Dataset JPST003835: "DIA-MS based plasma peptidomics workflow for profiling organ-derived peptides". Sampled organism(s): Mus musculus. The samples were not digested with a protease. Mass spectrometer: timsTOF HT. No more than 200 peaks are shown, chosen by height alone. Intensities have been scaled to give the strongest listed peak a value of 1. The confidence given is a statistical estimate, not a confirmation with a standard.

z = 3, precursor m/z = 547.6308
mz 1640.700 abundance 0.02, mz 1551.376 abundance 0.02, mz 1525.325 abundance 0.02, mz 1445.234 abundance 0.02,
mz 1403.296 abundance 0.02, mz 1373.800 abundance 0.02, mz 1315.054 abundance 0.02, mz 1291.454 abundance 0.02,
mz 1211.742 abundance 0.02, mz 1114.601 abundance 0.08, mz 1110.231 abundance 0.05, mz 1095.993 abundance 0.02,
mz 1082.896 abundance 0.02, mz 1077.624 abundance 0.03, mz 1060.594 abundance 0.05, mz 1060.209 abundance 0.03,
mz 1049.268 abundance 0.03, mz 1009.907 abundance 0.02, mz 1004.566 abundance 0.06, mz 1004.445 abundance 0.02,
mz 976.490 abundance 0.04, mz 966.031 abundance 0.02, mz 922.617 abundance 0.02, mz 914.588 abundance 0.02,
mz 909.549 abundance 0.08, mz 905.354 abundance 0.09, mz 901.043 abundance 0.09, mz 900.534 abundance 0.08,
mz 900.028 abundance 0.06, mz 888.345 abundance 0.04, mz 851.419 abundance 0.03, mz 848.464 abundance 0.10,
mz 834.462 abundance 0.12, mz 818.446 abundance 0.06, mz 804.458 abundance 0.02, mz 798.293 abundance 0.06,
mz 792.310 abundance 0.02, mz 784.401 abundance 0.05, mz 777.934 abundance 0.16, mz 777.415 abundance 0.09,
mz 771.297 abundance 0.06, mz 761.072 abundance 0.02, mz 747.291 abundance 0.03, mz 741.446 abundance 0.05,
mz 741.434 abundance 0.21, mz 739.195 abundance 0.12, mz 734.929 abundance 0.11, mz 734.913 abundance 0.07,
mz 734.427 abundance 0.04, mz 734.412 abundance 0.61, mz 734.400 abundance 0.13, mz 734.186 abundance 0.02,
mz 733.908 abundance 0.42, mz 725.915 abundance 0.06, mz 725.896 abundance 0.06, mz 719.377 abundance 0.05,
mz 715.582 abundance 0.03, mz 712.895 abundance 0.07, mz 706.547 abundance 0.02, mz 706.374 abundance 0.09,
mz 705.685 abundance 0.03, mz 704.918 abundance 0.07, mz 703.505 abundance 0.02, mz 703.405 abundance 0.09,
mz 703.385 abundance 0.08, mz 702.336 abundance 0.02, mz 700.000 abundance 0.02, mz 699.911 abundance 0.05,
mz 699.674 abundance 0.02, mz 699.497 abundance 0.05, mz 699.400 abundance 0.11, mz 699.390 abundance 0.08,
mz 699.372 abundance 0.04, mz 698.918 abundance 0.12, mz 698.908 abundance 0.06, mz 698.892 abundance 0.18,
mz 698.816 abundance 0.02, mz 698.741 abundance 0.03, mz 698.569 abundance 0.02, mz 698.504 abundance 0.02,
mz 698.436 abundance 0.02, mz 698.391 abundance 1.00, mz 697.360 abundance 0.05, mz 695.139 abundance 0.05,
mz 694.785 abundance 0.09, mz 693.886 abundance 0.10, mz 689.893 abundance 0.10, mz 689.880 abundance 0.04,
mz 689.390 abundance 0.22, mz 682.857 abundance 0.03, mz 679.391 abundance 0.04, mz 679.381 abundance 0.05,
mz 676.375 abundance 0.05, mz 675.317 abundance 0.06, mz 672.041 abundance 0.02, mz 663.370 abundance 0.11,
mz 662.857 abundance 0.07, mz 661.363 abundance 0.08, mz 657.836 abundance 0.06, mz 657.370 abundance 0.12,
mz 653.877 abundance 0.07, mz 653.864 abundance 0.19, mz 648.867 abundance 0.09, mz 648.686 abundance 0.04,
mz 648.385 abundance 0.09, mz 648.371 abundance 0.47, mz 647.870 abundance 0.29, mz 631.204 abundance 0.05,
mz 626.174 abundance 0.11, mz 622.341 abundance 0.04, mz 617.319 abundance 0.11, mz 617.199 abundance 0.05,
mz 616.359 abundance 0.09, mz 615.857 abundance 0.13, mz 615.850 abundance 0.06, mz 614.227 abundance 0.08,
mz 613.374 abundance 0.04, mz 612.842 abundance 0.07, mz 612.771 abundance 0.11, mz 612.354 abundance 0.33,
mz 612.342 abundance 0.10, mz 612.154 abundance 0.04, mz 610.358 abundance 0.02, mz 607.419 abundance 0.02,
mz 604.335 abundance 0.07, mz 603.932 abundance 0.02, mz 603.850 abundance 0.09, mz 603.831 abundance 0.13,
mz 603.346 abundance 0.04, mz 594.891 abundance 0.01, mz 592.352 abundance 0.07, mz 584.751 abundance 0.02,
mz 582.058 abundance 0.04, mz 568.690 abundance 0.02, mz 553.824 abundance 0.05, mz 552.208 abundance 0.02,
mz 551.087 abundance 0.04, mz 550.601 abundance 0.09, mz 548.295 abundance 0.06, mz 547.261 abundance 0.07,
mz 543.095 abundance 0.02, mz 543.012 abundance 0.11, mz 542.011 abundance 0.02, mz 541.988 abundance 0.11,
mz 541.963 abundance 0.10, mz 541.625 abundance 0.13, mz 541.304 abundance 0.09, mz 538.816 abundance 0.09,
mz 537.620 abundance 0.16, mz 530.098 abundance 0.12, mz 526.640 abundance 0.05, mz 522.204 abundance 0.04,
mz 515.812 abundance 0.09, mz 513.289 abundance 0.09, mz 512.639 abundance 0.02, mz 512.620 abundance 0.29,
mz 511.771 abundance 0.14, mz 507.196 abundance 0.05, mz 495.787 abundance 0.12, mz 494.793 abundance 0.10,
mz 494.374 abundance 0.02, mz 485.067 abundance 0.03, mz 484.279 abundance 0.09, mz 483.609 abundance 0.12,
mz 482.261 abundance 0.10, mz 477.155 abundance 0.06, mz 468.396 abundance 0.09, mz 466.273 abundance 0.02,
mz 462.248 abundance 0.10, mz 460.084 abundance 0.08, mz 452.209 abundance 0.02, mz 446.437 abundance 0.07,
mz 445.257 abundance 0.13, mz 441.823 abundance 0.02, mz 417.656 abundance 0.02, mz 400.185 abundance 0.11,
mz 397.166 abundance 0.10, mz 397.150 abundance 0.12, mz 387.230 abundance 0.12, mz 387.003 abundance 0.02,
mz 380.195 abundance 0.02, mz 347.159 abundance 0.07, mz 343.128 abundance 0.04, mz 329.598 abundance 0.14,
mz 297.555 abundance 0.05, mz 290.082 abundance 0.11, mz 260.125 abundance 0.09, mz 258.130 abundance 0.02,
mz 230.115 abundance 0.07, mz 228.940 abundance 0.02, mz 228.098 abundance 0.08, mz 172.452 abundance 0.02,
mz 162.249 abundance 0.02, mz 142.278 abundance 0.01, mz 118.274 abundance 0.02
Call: SSATAFQRITNKVFA (prob. 0.90)
PTMs: none
Monoisotopic mass: 1639.8682 Da
Precursor error: +1.4 ppm
Residues the ladder does not order: Q7-I9, T10-A15
Assigned peaks:
* 698.391 = y12++
* 734.412 = y13++ 13C
* 733.908 = y13++
* 612.354 = y10++
* 647.870 = y11++
* 689.390 = y12-H2O++
* 603.831 = y10-NH3++
* 541.625 = precursor-H2O+++
* 400.185 = b5-H2O
* 693.886 = b13-H2O++
* 541.963 = precursor-H2O+++ 13C
* 689.893 = y12-H2O++ 13C
* 777.415 = y14++
* 538.816 = y9++
* 260.125 = SAT internal
* 661.363 = y6-H2O
* 228.098 = b3-H2O
* 347.159 = b4
* 734.913 = y13++ 13C2
* 604.335 = y10-NH3++ 13C
* 675.317 = b7-H2O
* 679.381 = y6
* 689.880 = y12-NH3++
* 603.346 = y10-H2O++
* 466.273 = y8-NH3++